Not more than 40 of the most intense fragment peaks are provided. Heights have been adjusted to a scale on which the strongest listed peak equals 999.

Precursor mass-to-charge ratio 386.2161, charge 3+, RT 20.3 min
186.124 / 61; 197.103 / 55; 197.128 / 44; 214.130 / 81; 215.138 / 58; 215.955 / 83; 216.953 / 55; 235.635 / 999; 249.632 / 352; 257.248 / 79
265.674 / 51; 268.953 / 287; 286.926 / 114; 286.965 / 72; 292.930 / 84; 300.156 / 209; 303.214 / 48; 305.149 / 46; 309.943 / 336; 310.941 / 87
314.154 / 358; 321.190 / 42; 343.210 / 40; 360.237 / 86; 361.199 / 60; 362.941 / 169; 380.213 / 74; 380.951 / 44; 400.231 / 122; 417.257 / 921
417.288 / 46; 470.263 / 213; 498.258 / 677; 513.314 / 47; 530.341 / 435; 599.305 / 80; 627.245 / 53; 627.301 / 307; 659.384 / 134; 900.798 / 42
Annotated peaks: 186.124: int GK, 197.103: b2-17, 214.130: b2, 249.632: b4^2+, 265.674: y5^2+, 300.156: int EIG, 303.214: y2, 305.149: b5-18^2+, 314.154: b5^2+, 321.190: y6-18^2+, 343.210: y3-17, 360.237: y3, 361.199: b3, 380.213: precursor-18^3+, 400.231: y4-17, 417.257: y4, 470.263: a4, 498.258: b4, 513.314: y5-17, 530.341: y5, 599.305: a5, 627.301: b5, 659.384: y6
Top hit: GRFHEIGGKR (confident)
PTMs: none
Formula: C50H81N19O13
Theoretical neutral mass: 1155.6261 Da
Precursor error: +0.3 ppm
Bonds covered: 7 of 9
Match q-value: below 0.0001
From protein: NADH-ubiquinone oxidoreductase 78 kDa subunit, mitochondrial (CTHT_0005960, G0RYA1)
Residues: 161-170
Organism: Chaetomium thermophilum
Observed mass: 1155.626 Da
Stretches of unproven order: G1-R2, K9-R10

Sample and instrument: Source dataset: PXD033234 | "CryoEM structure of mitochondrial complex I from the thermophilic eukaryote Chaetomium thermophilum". The sample comes from Thermochaetoides thermophila. Conditions of this sample: material: purified mitochondrial complex I. Proteolysis: trypsin. Tandem mass spectra were obtained on Orbitrap Fusion Lumos by means of HCD fragmentation.